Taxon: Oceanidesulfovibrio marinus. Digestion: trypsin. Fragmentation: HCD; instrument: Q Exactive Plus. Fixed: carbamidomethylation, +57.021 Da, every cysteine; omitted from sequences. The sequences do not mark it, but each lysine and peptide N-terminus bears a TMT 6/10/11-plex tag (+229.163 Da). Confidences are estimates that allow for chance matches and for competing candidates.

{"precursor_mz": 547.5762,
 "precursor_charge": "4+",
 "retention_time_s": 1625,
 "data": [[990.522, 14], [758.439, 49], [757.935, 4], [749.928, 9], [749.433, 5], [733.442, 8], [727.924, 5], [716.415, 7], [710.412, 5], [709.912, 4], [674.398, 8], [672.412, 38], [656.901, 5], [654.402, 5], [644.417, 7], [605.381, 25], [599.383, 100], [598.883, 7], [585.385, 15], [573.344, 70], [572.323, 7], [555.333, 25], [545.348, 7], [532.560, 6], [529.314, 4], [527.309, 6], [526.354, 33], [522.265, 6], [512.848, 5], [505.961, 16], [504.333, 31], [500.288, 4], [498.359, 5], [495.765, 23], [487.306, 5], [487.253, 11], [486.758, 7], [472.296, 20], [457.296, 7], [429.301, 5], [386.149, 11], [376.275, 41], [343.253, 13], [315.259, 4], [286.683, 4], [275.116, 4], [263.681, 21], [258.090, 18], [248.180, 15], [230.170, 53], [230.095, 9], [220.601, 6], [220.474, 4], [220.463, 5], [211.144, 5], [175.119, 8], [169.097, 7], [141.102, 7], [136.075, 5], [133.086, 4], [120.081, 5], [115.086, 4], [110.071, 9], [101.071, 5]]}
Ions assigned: 376.275 (y1); 504.333 (y2); 605.381 (y3); 733.442 (y4); 990.522 (y6); 495.765 (y6^2); 674.398 (y7^2); 709.912 (y8^2); 758.439 (y9^2); 505.961 (y9^3); 343.253 (b1); 472.296 (b2); 573.344 (b3); 672.412 (b4); 599.383 (b7^2); 727.924 (b9^2); 487.306 (y2-NH3); 716.415 (y4-NH3); 486.758 (y6-H2O^2); 487.253 (y6-NH3^2); 749.433 (y9-H2O^2); 749.928 (y9-NH3^2); 555.333 (b3-H2O); 654.402 (b4-H2O); 315.259 (a1); 545.348 (a3); 644.417 (a4); 141.102 (internal PA-CO); 169.097 (internal PA); 230.095 (internal PC-CO); 258.090 (internal PC); 386.149 (internal PCQ); 429.301 (internal AK); 526.354 (internal PAK); 101.071 (imm Q); 230.170 (tag ion); 710.412 (y8^2 iso1)
Sequence: LETVPAKPCQTQK [secure]
Modifications: only the fixed ones
Molecular formula: C88[13C]12H170N21[15N]3O27S
Mass error: +2.5 ppm
Share of listed intensity explained: 80%